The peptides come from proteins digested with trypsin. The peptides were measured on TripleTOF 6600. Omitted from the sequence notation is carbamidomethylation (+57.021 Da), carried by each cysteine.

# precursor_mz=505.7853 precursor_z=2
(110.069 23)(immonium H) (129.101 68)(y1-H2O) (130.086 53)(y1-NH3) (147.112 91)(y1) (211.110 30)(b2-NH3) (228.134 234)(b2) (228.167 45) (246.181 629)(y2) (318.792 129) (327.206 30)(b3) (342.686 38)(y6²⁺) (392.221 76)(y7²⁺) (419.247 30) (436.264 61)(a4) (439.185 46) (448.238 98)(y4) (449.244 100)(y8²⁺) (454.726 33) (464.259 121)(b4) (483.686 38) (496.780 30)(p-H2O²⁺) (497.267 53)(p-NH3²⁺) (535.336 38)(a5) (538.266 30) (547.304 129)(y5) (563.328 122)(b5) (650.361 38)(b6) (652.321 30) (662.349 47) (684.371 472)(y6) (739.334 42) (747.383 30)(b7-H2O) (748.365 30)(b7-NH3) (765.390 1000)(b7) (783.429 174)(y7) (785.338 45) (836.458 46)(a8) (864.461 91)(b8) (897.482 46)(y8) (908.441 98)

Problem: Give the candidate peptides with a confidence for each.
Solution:
1. LNVHVSDVK | 99%